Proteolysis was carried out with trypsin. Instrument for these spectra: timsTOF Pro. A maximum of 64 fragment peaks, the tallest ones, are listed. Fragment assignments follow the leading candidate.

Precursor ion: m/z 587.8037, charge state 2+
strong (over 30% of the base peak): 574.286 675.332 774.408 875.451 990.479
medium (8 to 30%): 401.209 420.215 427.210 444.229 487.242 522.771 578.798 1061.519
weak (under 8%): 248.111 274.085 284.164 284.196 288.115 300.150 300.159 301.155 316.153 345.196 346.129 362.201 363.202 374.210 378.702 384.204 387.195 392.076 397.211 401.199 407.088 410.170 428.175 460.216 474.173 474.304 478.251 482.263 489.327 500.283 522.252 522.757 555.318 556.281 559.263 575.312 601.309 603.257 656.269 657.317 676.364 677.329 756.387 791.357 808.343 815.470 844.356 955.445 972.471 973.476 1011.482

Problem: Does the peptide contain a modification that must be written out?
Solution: None to report.

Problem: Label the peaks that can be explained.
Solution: y3 +SQK 362.201, y5 +PD 574.286, y6 +T 675.332, y7 +V 774.408, y8 +T 875.451, y9 +D 990.479, y10 +A 1061.519, b3 +LAD 300.159, b4 +T 401.199, b6 +VT 601.309, y5-18 556.281, y6-18 657.317, y7-18 756.387, y7-18^2+ 378.702, y9-18 972.471, y10-18^2+ 522.252, b5-18 482.263, b10-17 1011.482, parent-18^2+ 578.798, int. DTV 316.153, y10-18^2+ M+1 522.757

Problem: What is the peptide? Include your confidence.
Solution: LADTVTPDSQK
Probability: 99%

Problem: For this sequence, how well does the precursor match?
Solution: Against the calculated m/z of 587.8011, the error is +4.4 ppm.